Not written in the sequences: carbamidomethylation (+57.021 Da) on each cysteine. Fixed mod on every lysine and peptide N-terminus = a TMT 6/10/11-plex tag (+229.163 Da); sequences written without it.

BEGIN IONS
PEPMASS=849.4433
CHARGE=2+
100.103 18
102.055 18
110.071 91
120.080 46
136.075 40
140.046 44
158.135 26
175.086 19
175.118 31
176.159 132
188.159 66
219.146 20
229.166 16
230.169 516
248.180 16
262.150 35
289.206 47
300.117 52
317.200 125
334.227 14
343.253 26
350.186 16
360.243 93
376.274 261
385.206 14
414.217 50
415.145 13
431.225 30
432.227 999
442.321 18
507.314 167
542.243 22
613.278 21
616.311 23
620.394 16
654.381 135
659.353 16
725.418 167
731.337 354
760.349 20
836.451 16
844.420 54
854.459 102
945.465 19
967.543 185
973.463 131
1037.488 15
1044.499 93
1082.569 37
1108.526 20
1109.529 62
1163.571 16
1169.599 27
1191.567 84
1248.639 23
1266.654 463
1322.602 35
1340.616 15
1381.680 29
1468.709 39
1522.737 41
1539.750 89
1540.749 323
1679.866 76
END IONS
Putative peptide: SDPSDIEAFMK (very high)
Modified residues: only the fixed ones; Precursor mass error: -1.6 ppm; Cleavages seen: 10 of 10; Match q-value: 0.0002; Taxon: Nematostella vectensis; Measured neutral mass: 1696.872 Da
Matched peaks: {"y1+": 376.274, "y2+": 507.314, "y3+": 654.381, "y4+": 725.418, "y5+": 854.459, "y6+": 967.543, "y7+": 1082.569, "y8+": 1169.599, "y9+": 1266.654, "y10+": 1381.680, "b1+": 317.200, "b2+": 432.227, "b4+": 616.311, "b5+": 731.337, "b6+": 844.420, "b7+": 973.463, "b8+": 1044.499, "b9+": 1191.567, "b10+": 1322.602, "y5-H2O+": 836.451, "y9-H2O+": 1248.639, "b2-H2O+": 414.217, "a1+": 289.206, "a7+": 945.465, "a9+": 1163.571, "int(DPS)": 300.117, "int(DPSD)": 415.145, "int(PSDIE)": 542.243, "int(PSDIEA)": 613.278, "immonium E": 102.055, "immonium F": 120.080, "intact tag": 230.169}

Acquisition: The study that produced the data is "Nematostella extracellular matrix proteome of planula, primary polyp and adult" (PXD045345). The sample was taken from Nematostella vectensis. Mesoglea decellularized with N-lauryl-sarcosinate and water washes; proteins solubilized in 1 M DTT at 90 °C, TCA precipitated, SP3 trypsin digestion, TMT10plex labelling pooled as TMT9plex, offline high pH RP fractionation, LC-MS/MS on Q Exactive. Experimental condition: material: decellularized mesoglea (extracellular matrix). Digestion was done with trypsin. The spectra were recorded on Q Exactive.